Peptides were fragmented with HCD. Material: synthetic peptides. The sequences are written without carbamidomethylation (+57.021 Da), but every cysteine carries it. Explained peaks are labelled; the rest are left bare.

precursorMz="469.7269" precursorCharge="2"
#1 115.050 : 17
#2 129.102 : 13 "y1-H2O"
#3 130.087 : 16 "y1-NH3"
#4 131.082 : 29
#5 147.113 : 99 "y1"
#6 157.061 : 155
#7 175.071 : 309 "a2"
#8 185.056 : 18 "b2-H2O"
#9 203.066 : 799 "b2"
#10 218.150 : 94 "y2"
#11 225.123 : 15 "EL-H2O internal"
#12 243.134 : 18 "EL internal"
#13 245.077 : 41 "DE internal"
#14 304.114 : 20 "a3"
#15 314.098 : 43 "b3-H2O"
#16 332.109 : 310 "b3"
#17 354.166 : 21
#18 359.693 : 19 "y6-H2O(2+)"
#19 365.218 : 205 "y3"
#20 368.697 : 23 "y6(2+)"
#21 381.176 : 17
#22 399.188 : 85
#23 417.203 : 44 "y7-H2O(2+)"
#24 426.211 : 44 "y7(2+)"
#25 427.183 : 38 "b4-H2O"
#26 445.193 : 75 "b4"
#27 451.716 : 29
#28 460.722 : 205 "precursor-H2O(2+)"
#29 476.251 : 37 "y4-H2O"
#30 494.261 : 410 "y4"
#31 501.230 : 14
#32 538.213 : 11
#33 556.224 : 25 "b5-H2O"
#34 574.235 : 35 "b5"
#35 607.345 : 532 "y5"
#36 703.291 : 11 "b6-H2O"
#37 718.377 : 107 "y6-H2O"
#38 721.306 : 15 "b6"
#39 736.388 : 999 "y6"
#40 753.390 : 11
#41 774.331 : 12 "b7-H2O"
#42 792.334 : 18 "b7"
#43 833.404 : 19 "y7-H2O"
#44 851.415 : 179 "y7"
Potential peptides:
- SDELEFAK (very high)
Share of listed intensity explained: 93%
Cleavages seen: 7 of 7
Neutral mass: 937.439 Da
Residues the ladder does not order: none